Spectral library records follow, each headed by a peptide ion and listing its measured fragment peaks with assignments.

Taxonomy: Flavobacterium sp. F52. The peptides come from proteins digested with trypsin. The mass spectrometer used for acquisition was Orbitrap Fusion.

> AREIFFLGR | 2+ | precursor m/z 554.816
312.1746  87 / 322.1395  84 /
328.1974  239 "y3-NH3+" / 340.1605  168 "b3-NH3+" /
345.2223  119 "y3+" / 366.1864  95 /
383.2180  164 / 425.2320  75 /
434.2407  108 / 443.2350  83 /
482.7451  88 / 483.2327  78 /
492.2861  81 "y4+" / 497.2204  71 /
501.2359  76 / 504.2756  74 /
510.7801  74 "y8-NH3++" / 511.2869  125 /
514.2536  999 / 517.2733  206 /
518.2267  69 / 523.7916  74 /
531.8035  201 / 532.7354  74 /
532.8220  113 / 533.2390  148 /
535.2794  146 / 536.2728  81 /
541.3050  86 / 545.8111  97 "parent-H2O++" /
546.2451  76 / 546.3115  208 "parent-NH3++" /
557.2582  222 / 572.2660  115 /
586.2863  79 / 586.6266  183 /
589.2968  102 / 607.2996  109 /
607.3257  113 / 618.3192  108 /
618.3322  129 / 627.3350  481 /
639.3589  414 "y5+" / 673.3156  122 /
689.3543  158 / 690.3429  190 /
691.3357  168 / 698.3763  510 /
704.3956  72 / 708.3541  96 /
711.3389  184 / 744.3528  95 /
744.3813  120 / 752.4467  204 "y6+" /
762.3705  110 / 764.4140  141 "b6+" /
765.3469  83 / 774.3839  79 /
827.4123  74 / 836.4102  97 /
870.4581  72 / 881.4878  270 "y7+" /
884.4387  203 / 934.5137  121 "b8+"
Assignment confidence: very strong, 99%

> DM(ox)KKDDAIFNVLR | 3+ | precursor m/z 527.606
288.2041  41 "y2+" / 352.1563  20 /
353.1676  23 / 375.1599  52 "b6++" /
378.6800  23 / 387.2693  77 "y3+" /
388.1739  22 / 395.7117  30 /
396.6805  28 / 410.6787  33 "b7++" /
421.2256  56 / 430.1906  31 "int KDDA" /
435.2203  31 / 444.7110  24 /
453.2226  241 / 467.2148  33 "b8++" /
467.7220  44 / 484.2118  24 /
484.2909  56 "y4-NH3+" / 489.2679  22 "y12+++" /
498.2529  21 / 501.3132  482 "y4+" /
503.3116  22 / 506.2657  20 /
506.6069  23 / 512.2792  52 /
519.2388  26 / 519.2512  31 "b4+" /
519.2931  19 / 521.2635  30 /
522.5992  32 / 556.7712  21 /
557.2702  27 / 558.2864  69 /
559.2829  38 / 560.3011  20 /
595.8271  26 "y10++" / 612.2933  22 /
621.2950  21 / 631.3543  78 "y5-NH3+" /
634.2848  45 "b5+" / 635.2968  19 /
648.3814  999 "y5+" / 651.3748  29 /
659.3491  28 / 659.8731  24 "y11++" /
671.3705  45 / 677.3415  24 /
677.8334  44 / 700.3568  20 /
731.3044  30 "b6-H2O+" / 738.3360  24 /
749.3116  26 "b6+" / 756.3516  85 "b7-CH4SO+" /
761.4626  120 "y6+" / 802.3325  36 "b7-H2O+" /
820.3500  197 "b7+" / 832.5093  24 "y7+" /
846.4935  27 / 869.4337  46 "b8-CH4SO+" /
905.4284  20 / 933.4224  31 "b8+" /
934.4363  43 / 959.5742  24
Assignment confidence: very strong, 99%

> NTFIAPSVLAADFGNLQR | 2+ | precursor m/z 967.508
216.1017  68 "b2+" / 332.1930  50 /
335.1659  92 "a3+" / 340.2009  52 /
345.1508  67 "b3-H2O+" / 363.1674  371 "b3+" /
364.1664  64 / 382.2076  80 /
400.2133  42 / 434.2017  109 /
443.2285  73 / 468.2739  90 /
476.2493  902 "b4+" / 502.2674  134 /
514.2643  69 / 519.2911  138 "a5+" /
529.2747  204 "b5-H2O+" / 530.2632  107 "b5-NH3+" /
530.2948  107 / 530.3000  99 "y4+" /
547.2833  999 "b5+" / 557.7817  45 /
587.3270  137 "y5+" / 602.2949  45 /
617.3215  43 / 618.8313  45 /
644.3399  56 "b6+" / 694.3690  362 "y13++" /
702.9853  52 / 720.3547  91 /
724.3775  45 / 729.8847  242 "y14++" /
730.3863  277 "y14++ M+1" / 734.3934  69 "y6+" /
735.3845  116 / 778.4056  43 /
786.4235  48 "y15++" / 786.9219  58 "y15++ M+1" /
812.4316  84 "b8-H2O+" / 830.4413  106 "b8+" /
849.4193  86 "y7+" / 860.4665  73 /
888.4703  57 / 893.9734  52 /
902.4683  63 / 920.4323  79 /
920.4452  109 "y8+" / 921.4572  130 /
922.4799  54 / 943.5415  52 "b9+" /
951.5005  45 / 959.0005  145 "parent-NH3++" /
969.1426  68 / 969.4856  236 /
970.0097  57 / 991.4738  97 /
992.5093  71 / 1019.4965  64 /
1085.5924  47 "b11+" / 1105.5789  110 /
1167.5913  55 / 1387.7394  152 "y13+" /
1388.7408  215 "y13+ M+1" / 1459.7792  48
Assignment confidence: very strong, 99%

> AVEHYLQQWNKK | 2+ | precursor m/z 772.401
226.1354  56 / 243.1439  139 "int NK" /
267.1084  158 "int EH" / 288.1364  65 /
372.2184  70 "y3-NH3+" / 389.2499  90 "y3+" /
394.1604  97 / 409.2201  104 "a4+" /
414.2428  52 / 437.2121  392 "b4+" /
461.2139  67 / 485.2066  54 /
511.2280  91 / 515.8115  54 /
532.3015  54 / 556.2643  128 /
557.2875  67 / 557.2997  88 /
572.2803  110 "a5+" / 572.3083  56 /
574.2877  60 / 575.3308  108 "y4+" /
586.3643  52 / 596.7683  54 /
600.2752  352 "b5+" / 601.2997  99 /
605.7799  56 / 609.2750  52 /
613.8191  60 / 614.3129  76 "y9-NH3++" /
622.8264  999 "y9++" / 645.2873  62 /
656.2680  73 / 664.8052  65 /
670.3315  108 / 678.3474  164 "y10-H2O++" /
679.3384  112 / 687.3501  377 "y10++" /
687.8523  394 "y10++ M+1" / 699.3530  56 "b11++" /
700.3505  100 / 703.3862  134 "y5+" /
708.3573  128 / 713.3624  301 "b6+" /
713.8187  146 / 728.3077  95 /
736.8867  52 "y11++" / 749.8482  69 /
754.8782  128 / 762.9236  76 /
763.3940  209 "parent-H2O++" / 763.8861  752 "parent-NH3++" /
764.3912  948 "parent-NH3++ M+1" / 765.3696  75 /
781.3985  70 / 814.4351  76 /
831.4371  147 "y6+" / 841.4196  183 "b7+" /
941.4800  56 "a8+" / 944.5291  377 "y7+" /
969.4738  197 "b8+" / 1071.4711  55 /
1107.5801  130 "y8+" / 1108.5931  155 "y8+ M+1"
Assignment confidence: very strong, 99%